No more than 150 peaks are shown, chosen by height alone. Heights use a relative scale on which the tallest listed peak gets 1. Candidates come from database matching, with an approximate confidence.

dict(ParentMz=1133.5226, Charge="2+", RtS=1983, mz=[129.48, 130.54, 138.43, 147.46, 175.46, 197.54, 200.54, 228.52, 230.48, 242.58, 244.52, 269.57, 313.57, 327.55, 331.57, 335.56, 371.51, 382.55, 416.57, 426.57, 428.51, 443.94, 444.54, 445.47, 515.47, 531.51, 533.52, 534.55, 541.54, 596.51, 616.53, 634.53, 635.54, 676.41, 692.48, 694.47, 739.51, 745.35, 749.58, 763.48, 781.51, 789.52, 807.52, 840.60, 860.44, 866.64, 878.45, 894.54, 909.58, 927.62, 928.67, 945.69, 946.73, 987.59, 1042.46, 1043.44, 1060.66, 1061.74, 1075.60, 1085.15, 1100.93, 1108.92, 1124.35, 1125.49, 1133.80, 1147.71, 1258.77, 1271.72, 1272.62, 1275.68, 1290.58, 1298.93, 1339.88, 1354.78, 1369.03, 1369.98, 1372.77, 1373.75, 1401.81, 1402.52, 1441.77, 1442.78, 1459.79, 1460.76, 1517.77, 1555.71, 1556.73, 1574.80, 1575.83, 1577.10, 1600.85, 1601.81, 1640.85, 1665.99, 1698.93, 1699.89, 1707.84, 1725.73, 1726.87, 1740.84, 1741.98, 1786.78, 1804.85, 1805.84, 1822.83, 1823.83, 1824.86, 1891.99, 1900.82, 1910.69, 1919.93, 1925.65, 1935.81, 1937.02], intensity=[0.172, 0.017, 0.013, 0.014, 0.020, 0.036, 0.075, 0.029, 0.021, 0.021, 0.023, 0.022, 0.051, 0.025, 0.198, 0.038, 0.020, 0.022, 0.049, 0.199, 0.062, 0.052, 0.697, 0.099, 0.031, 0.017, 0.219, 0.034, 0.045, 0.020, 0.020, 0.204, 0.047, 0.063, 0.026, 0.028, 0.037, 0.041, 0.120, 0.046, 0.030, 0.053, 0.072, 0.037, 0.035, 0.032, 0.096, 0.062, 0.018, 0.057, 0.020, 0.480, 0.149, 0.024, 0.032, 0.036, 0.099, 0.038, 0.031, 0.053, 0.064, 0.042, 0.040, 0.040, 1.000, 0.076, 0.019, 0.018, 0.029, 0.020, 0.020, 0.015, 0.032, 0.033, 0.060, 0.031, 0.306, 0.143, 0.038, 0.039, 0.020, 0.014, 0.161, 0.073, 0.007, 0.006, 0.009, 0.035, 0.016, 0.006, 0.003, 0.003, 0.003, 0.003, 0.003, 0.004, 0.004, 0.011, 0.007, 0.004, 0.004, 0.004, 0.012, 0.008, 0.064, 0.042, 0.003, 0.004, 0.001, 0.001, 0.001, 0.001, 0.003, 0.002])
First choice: TTKIPC[Trioxidation]DSPQSDPVDTPTSTK
How sure: probable, 90%
Other possibilities: none close
Modified residues: trioxidation on C6; Formula: C92H152N24O40S; Theoretical neutral mass: 2265.0318 Da; Precursor mass error: -0.5 ppm; Protein: Proliferation marker protein Ki-67 (MKI67, P46013); Position in protein: 1246-1266; Organism: Homo sapiens; Residues whose order the peaks leave open: T1-I4, P13-V14, P17-K21
Annotation: {"533.52": "y5", "634.53": "y6 +T", "749.58": "y7 +D", "945.69": "y9 +PV", "1060.66": "y10 +D", "1147.71": "y11 +S", "1275.68": "y12 +Q", "1372.77": "y13 +P", "1459.79": "y14 +S", "1574.80": "y15 +D", "1822.83": "y17 +PC[Trioxidation]", "444.54": "b4", "541.54": "b5 +P", "692.48": "b6 +C[Trioxidation]", "807.52": "b7 +D", "894.54": "b8 +S", "515.47": "y5-18", "616.53": "y6-18", "927.62": "y9-18", "1258.77": "y12-17", "1354.78": "y13-18", "1441.77": "y14-18", "1707.84": "y16-18", "426.57": "b4-18", "789.52": "b7-18", "1401.81": "b13-17", "416.57": "a4", "866.64": "a8", "445.47": "b4 isotope", "534.55": "y5 isotope", "635.54": "y6 isotope", "946.73": "y9 isotope", "1061.74": "y10 isotope", "1373.75": "y13 isotope", "1460.76": "y14 isotope", "1575.83": "y15 isotope", "1823.83": "y17 isotope"}

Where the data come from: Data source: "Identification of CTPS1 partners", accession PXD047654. Sample organism: Homo sapiens. Sample conditions: strain: HEK293T; material: cells; extract: GFP-Trap immunoprecipitate, on-bead tryptic digest. Digestion enzyme: trypsin. The mass spectrometer used was Orbitrap Fusion, with HCD as the fragmentation method. MS2 resolution: low (0.5 m/z tolerance).